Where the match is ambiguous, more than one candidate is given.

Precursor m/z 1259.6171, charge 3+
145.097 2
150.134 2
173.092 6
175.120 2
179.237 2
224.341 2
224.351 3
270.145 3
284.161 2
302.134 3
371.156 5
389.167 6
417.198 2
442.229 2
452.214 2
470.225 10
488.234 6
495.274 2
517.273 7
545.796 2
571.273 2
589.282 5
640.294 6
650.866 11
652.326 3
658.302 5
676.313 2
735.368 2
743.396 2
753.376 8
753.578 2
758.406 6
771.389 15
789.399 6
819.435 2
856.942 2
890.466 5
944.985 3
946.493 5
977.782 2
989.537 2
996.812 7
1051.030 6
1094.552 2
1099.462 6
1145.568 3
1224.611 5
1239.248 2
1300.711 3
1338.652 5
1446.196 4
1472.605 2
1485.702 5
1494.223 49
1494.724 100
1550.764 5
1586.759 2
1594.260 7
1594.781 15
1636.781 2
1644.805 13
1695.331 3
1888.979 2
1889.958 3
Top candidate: TAESVTSLPSQNNGTTSPDPFESQPLTVASSKPSSAR with an M+1 precursor
Confidence: fairly high, 90%
Not ruled out: nothing close
Mods: none
Chemical formula: C158H255N45O62
Theoretical neutral mass: 3774.8184 Da
Explained intensity: 75%
Species: Homo sapiens
Neutral mass: 3775.829 Da (M+1 peak)
Residues whose order the peaks leave open: T1-A2, P9-T16, P18-D19, P20-E22, S23-Q24, P25-L26, S30-K32, P33-A36
Peak annotations:
145.097 2 a2
150.134 2 unassigned
173.092 6 b2
175.120 2 y1
179.237 2 unassigned
224.341 2 unassigned
224.351 3 unassigned
270.145 3 unassigned
284.161 2 unassigned
302.134 3 b3
371.156 5 b4-H2O
389.167 6 b4
417.198 2 int ESVT
442.229 2 unassigned
452.214 2 unassigned
470.225 10 b5-H2O
488.234 6 b5
495.274 2 y10++
517.273 7 y5
545.796 2 y11++
571.273 2 b6-H2O
589.282 5 b6
640.294 6 unassigned
650.866 11 y13++
652.326 3 unassigned
658.302 5 b7-H2O
676.313 2 b7
735.368 2 unassigned
743.396 2 unassigned
753.376 8 unassigned
753.578 2 unassigned
758.406 6 y15++
771.389 15 b8-H2O
789.399 6 b8
819.435 2 y8
856.942 2 unassigned
890.466 5 y9
944.985 3 y18++
946.493 5 unassigned
977.782 2 unassigned
989.537 2 y10
996.812 7 unassigned
1051.030 6 y20++
1094.552 2 y21++
1099.462 6 unassigned
1145.568 3 unassigned
1224.611 5 unassigned
1239.248 2 unassigned
1300.711 3 y13
1338.652 5 unassigned
1446.196 4 unassigned
1472.605 2 unassigned
1485.702 5 y29-NH3++
1494.223 49 y29++
1494.724 100 y29++ 13C
1550.764 5 y30++
1586.759 2 unassigned
1594.260 7 y31++
1594.781 15 unassigned
1636.781 2 unassigned
1644.805 13 y32++
1695.331 3 unassigned
1888.979 2 y18
1889.958 3 unassigned

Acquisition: Species of origin: Homo sapiens. The sample: material: cells; strain: 143B.TK- and its rho0 derivative (mixed); method: SILAC labelling, Q Exactive; silac mix: rho0 cells versus parental 143B.TK- cells. The proteins underwent trypsin digestion. How were the ions fragmented? By HCD.